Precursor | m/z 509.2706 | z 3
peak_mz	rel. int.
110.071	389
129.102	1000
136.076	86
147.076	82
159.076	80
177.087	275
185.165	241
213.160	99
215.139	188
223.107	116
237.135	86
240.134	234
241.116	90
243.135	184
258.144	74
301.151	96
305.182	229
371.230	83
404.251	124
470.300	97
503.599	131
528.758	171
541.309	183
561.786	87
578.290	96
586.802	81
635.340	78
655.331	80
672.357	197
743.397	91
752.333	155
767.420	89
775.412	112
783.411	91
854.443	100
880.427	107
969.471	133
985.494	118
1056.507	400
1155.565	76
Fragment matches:
110.07,immonium H
159.08,y2-18
177.09,y2
185.17,int. LV-28
213.16,int. LV
215.14,int. EL-28
237.14,int. HV
240.13,b2-18
241.12,b2-17
243.14,int. EL
258.14,b2
305.18,y3
371.23,b3
404.25,y4
470.30,b4
503.60,precursor-17^3+
528.76,y10^2+
541.31,y5
561.79,b10^2+
578.29,y11^2+
655.33,b6-17
672.36,b6
743.40,b7
783.41,y7
854.44,y8
969.47,y9
985.49,b9
1056.51,y10
1155.57,y11
Possible sequences:
1. KELVSDANQHVKSA, probability 0.99
Mods: none
Chemical formula: C64H108N20O23
Monoisotopic mass: 1524.7896 Da
Error: +0.2 ppm
Matched intensity: 69%
Bonds covered: 10 of 13
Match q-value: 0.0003
Protein match: Serine/threonine-protein phosphatase 2A 65 kDa regulatory subunit A alpha isoform (PPP2R1A, P30153)
Position in protein: 331-344
Precursor neutral mass: 1524.790 Da

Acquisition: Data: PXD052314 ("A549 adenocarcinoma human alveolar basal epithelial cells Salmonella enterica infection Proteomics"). Species in the dataset: Escherichia coli and Homo sapiens. Sample conditions: strain: A549; material: cells. Note that the peptides were measured with no protease digestion. Instrument = Orbitrap Exploris 480; fragmentation = HCD.